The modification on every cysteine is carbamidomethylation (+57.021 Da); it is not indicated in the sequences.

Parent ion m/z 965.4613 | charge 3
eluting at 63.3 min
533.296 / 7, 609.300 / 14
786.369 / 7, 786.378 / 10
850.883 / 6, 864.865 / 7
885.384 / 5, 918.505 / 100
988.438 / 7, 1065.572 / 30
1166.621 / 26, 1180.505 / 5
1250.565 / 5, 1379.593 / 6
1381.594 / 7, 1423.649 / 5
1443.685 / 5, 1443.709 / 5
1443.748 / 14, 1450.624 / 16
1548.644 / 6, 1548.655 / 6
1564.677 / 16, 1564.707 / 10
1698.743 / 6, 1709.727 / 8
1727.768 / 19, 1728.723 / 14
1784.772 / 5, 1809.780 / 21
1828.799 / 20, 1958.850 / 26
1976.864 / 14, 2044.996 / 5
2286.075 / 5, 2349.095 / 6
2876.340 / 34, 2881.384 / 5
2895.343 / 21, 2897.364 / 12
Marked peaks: 609.30 (y_5), 918.51 (y_8), 1065.57 (y_9), 533.30 (y_9++), 1166.62 (y_10), 1443.71 (y_12), 786.38 (b_7), 1250.57 (b_11), 1379.59 (b_12), 1450.62 (b_13), 1564.68 (b_14), 1727.77 (b_15), 1828.80 (b_16), 988.44 (b_17++), 1709.73 (b_15-H2O), 1958.85 (b_17-NH3)
Potential peptides:
#1 KNNGVCIMDFAEANYTFPVINSNFK selected as M+1: probable
PTMs: only the fixed ones; Chemical formula: C129H193N33O39S2; Calculated monoisotopic mass: 2892.3575 Da; Share of listed intensity explained: 58%; Bond coverage: 9 of 24; Neutral mass: 2893.362 Da (M+1 peak); Order not shown by the fragments: K1-I7, M8-A11, P18-I20, N21-K25

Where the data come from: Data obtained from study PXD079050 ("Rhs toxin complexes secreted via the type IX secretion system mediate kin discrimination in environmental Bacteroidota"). Sample from Chryseobacterium nematophagum. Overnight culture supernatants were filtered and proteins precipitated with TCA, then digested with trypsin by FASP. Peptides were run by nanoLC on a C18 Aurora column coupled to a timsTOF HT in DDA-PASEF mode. Conditions of this sample: material: culture supernatant (secreted proteins); genotype: wild type; time: overnight culture; extract: TCA precipitation. Protein digestion was performed with trypsin. The data come from timsTOF HT.